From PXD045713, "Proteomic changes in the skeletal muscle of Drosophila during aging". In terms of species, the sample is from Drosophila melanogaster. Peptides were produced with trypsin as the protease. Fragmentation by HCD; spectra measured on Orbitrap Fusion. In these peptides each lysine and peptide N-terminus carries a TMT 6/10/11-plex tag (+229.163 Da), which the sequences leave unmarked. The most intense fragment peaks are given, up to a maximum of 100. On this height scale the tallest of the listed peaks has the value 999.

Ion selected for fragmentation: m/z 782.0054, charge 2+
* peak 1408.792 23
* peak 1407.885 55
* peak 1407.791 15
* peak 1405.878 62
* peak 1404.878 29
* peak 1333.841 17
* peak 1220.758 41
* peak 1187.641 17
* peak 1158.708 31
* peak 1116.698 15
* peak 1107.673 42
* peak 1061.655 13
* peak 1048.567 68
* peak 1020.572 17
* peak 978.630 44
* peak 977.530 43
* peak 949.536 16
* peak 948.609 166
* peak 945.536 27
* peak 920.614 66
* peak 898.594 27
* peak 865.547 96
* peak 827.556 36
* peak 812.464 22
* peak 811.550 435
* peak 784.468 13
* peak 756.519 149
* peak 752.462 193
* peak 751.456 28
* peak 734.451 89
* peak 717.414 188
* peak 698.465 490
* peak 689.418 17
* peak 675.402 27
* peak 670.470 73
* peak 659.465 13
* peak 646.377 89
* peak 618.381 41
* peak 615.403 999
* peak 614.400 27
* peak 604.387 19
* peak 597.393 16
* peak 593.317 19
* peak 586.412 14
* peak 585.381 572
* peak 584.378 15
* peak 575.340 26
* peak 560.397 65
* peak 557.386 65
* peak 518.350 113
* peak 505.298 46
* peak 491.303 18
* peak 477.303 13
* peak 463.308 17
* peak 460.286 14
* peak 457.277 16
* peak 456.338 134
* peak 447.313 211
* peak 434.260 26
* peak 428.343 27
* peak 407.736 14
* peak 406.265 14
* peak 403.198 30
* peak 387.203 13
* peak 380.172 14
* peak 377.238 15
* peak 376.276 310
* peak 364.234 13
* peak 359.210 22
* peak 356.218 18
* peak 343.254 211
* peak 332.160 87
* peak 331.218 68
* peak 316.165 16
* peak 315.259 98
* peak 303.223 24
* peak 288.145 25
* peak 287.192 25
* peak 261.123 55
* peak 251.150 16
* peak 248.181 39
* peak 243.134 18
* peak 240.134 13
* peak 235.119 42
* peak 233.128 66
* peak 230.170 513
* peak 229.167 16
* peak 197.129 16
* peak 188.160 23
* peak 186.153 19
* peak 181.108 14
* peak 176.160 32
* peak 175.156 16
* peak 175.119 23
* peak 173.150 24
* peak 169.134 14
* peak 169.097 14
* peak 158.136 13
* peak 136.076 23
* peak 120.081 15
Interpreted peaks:
internal-PA 169.097
whole tag 230.170
internal-HP 235.119
internal-PAA 240.134
internal-LE 243.134
internal-IH 251.150
a1 315.259
b1 343.254
internal-LEI 356.218
internal-IIH 364.234
y1 376.276
a2 428.343
y2 447.313
b2 456.338
y3 518.350
a3 557.386
b3 585.381
y4-18 597.393
y4 615.403
a4 670.470
b4 698.465
y5 752.462
b5 811.550
y6 865.547
a6 920.614
b6 948.609
y7 978.630
y8 1107.673
b8 1116.698
y9 1220.758
Plausible peptides: {"LLEIIHPAAK": "99%"}
Mass error: +0.1 ppm
Backbone bonds with an ion: 9 of 9
Protein match: T-complex protein 1 subunit eta (CCT7, Q9VHL2)
Organism: Drosophila melanogaster
Residues whose order the peaks leave open: none